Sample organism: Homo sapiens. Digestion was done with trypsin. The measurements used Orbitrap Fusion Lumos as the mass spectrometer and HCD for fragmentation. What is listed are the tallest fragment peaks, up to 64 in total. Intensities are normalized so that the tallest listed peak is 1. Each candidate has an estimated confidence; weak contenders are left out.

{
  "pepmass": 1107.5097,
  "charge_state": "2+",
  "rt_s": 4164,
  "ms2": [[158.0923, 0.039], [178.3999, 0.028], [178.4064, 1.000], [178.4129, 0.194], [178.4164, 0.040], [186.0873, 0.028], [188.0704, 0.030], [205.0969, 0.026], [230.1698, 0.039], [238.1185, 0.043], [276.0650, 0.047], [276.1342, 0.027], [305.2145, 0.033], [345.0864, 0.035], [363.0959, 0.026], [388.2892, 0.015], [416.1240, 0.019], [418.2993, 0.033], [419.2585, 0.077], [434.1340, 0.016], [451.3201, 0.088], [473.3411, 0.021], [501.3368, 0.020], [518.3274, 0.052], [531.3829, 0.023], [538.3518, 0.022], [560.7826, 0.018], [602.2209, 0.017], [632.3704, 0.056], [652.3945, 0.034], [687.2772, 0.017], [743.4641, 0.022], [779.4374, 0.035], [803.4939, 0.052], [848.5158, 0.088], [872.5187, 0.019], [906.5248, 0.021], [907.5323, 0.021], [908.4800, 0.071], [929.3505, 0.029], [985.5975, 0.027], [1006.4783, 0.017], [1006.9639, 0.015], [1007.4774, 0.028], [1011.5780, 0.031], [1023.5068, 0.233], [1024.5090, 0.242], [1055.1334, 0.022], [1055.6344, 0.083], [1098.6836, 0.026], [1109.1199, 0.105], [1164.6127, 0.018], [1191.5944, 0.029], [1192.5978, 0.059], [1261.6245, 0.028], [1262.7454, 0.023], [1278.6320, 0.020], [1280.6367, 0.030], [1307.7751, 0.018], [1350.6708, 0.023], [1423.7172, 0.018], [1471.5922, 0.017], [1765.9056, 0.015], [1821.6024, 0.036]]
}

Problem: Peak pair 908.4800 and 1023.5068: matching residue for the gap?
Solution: Spacing 115.0268 -> aspartate (D), residue mass 115.0269.

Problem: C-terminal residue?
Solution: It is tryptophan (W).

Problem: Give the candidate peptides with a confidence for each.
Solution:
  [+304.2071]-NVNFEDPASAC[+57.0215]DSINAW: almost certain

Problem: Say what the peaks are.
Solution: 205.0969 is y1 | 276.1342 is y2 | 305.2145 is tag ion | 419.2585 is b1 | 518.3274 is b2 | 632.3704 is b3 | 779.4374 is b4 | 908.4800 is b5 | 1006.4783 is b6-NH3 | 1023.5068 is b6 | 1024.5090 is b6 13C | 1191.5944 is b8 | 1278.6320 is b9

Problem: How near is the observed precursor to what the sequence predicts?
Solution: +1.3 ppm, based on a calculated m/z of 1107.5083.